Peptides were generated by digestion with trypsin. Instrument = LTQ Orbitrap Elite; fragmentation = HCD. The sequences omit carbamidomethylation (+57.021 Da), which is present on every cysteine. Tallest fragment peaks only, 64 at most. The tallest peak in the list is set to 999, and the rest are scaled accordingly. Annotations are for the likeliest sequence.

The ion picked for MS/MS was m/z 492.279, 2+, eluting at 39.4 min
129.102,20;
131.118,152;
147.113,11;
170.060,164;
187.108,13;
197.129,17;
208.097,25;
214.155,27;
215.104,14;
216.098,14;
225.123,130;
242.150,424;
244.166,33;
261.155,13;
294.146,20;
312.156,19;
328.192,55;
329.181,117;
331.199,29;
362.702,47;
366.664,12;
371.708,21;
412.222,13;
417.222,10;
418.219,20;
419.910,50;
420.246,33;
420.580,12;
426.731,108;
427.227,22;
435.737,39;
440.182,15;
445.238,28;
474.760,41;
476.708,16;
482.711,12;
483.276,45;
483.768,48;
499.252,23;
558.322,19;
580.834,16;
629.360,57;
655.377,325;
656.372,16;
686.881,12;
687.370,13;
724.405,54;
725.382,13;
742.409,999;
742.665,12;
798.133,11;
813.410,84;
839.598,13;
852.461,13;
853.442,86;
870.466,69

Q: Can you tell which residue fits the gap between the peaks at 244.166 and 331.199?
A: Observed difference: 87.033. Matching residue: serine (S). Residue mass: 87.032.

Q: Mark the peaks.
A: y1 +K at 147.113, y2 +P at 244.166, y3 +S at 331.199, y4 +N at 445.238, y5 +L at 558.322, y6 +P at 655.377, y6++ at 328.192, y7 +S at 742.409, y7++ at 371.708, y8 +Q at 870.466, y8++ at 435.737, b2 +LQ at 242.150, b3 +S at 329.181, y1-H2O at 129.102, y4-H2O at 427.227, y7-H2O at 724.405, y7-NH3 at 725.382, y7-H2O++ at 362.702, y8-H2O at 852.461, y8-NH3 at 853.442, y8-H2O++ at 426.731, b2-NH3 at 225.123, b3-NH3 at 312.156, a2 at 214.155, precursor-H2O++ at 483.276, precursor-NH3++ at 483.768, int QS at 216.098, int SPLN at 412.222

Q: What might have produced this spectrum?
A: LQSPLNSPK (confidence 99%)